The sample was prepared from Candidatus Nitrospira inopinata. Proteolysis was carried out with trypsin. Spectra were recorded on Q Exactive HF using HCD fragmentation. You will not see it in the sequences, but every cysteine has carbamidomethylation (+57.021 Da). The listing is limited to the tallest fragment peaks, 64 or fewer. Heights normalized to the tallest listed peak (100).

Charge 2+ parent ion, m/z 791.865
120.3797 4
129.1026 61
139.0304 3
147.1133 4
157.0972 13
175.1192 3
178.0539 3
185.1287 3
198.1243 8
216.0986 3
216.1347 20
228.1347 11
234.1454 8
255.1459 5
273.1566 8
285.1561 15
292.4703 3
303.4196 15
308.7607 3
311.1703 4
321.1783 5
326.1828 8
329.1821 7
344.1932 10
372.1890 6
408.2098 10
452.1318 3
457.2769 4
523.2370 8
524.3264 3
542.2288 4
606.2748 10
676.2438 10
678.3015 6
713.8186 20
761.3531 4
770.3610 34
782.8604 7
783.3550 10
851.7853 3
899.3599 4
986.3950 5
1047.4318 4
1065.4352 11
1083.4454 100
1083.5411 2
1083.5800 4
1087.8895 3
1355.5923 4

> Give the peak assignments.
y1 (147.1133) | y2 (234.1454) | y3 (321.1783) | y4 (408.2098) | y5 (523.2370) | y9 (899.3599) | y10 (986.3950) | y11 (1083.4454) | y11(2+) (542.2288) | y12(2+) (606.2748) | y14 (1355.5923) | y14(2+) (678.3015) | y15(2+) (713.8186) | b1 (157.0972) | b2 (228.1347) | b3 (285.1561) | b4 (372.1890) | y2-H2O (216.1347) | y11-H2O (1065.4352) | a1 (129.1026) | a4 (344.1932) | precursor-H2O(2+) (782.8604) | precursor-NH3(2+) (783.3550) | internal AGS (216.0986) | internal GSK-H2O (255.1459) | internal GSK (273.1566)

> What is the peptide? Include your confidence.
1. (+43.01)-LAGSKPSSSSDDSSSK [very likely]

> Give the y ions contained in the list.
y1, y2, y3, y4, y5, y9, y10, y11, y12, y14 and y15.

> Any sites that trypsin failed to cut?
Missed sites: 0.

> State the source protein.
Ysc84 actin-binding domain-containing protein (NITINOP_0833, A0A0S4KR67), residues 229 to 244.

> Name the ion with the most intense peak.
Ion y11 is the peak at m/z 1083.4454: the last 11 residues (PSSSSDDSSSK), charge 1+.